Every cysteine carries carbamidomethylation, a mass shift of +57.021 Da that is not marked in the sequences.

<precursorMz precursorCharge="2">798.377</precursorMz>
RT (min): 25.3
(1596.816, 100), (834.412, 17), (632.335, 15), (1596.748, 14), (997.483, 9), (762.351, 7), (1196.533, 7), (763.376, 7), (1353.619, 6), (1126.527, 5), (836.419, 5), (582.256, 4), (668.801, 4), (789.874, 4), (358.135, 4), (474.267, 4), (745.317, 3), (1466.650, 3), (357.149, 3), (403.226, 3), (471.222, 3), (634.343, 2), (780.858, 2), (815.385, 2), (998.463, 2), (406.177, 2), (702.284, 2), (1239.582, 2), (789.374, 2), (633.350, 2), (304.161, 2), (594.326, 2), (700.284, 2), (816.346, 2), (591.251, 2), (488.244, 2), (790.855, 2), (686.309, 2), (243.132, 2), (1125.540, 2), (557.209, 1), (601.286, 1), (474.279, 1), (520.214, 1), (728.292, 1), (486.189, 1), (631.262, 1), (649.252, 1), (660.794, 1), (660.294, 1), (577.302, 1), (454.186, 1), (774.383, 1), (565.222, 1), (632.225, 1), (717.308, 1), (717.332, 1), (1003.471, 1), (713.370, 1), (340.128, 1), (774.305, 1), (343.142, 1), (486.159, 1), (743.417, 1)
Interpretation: IENNQYAMGTAVER
Conf.: very high, 99%
Mods: none | Theoretical neutral mass: 1594.7410 Da | Bonds covered: 10 of 13 | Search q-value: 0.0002 | From protein: Pyruvate dehydrogenase E1 component subunit alpha (pdhA, A0A0H3C8U6) | Position in protein: 191-204 | Organism: Caulobacter vibrioides | Measured neutral mass: 1594.739 Da | Specificity: one end was not made by the enzyme
Interpreted peaks: y8 834.412, y6 632.335, y9 997.483, b6 762.351, y7 763.376, y12 1353.619, b5-NH3 582.256, y12-NH3++ 668.801, p-NH3++ 789.874, int ENN 358.135, y4 474.267, b6-NH3 745.317, int NNQ 357.149, y3 403.226, b4 471.222, y11 1239.582, p-H2O++ 789.374, y2 304.161, b7-NH3 816.346, b2 243.132, y10 1125.540, int NNQY 520.214, b4-NH3 454.186

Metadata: This sample is of Caulobacter vibrioides NA1000 origin. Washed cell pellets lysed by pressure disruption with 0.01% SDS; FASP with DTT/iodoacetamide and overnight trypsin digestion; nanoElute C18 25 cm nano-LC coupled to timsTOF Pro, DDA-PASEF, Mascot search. Experimental condition: strain: NA1000; material: whole cells. Proteins were cut into peptides with trypsin. The instrument in this experiment was timsTOF Pro.